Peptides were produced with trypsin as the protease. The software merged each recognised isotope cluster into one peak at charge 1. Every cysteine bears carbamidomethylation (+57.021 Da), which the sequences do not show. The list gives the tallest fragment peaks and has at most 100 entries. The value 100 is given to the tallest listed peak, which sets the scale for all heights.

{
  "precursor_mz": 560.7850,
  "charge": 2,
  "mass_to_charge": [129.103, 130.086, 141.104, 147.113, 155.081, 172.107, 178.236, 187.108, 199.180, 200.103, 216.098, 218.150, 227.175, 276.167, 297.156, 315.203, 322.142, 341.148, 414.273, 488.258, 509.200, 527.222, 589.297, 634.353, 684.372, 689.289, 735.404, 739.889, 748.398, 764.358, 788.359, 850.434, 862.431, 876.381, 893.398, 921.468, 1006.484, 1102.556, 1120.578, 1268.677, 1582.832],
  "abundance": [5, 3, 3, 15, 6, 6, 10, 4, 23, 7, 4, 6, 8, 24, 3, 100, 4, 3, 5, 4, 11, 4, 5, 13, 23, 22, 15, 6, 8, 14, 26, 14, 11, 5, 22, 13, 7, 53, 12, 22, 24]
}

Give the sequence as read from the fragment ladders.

Precursor neutral mass is 1119.555 Da (m/z 560.7850, charge state 2+).

We read the y series from the C-terminus, starting from water plus a proton (19.018):
y1 147.113: +128.095 = K
y2 218.150: +71.037 = A
y3 315.203: +97.053 = P
y4 414.273: +99.070 = V
y6 634.353: +220.080 = a gap that may be G + Y (this step gives no order)
y7 735.404: +101.051 = T
y8 850.434: +115.030 = D
y9 921.468: +71.034 = A
How far from the last y ion to MH+? 199.09 = a gap that may be A + Q (this step gives no order)

Combined: [199.09]ADT[220.080]VPAK. These steps give only the mass of each gap.

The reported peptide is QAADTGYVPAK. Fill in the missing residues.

199.09: QA, 199.096 by calculation
220.080: GY, 220.085 by calculation
Its calculated mass is 1119.556 Da, and the precursor gives 1119.555.

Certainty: very strong, 99%
Fragment annotation: y(1)-H2O+ = 129.103; y(1)-NH3+ = 130.086; y(1)+ = 147.113; a(2)+ = 172.107; b(2)+ = 200.103; y(2)+ = 218.150; y(3)+ = 315.203; int(TGY) = 322.142; y(4)+ = 414.273; y(6)+ = 634.353; b(7)-H2O+ = 689.289; y(7)+ = 735.404; b(8)-H2O+ = 788.359; y(8)+ = 850.434; y(9)+ = 921.468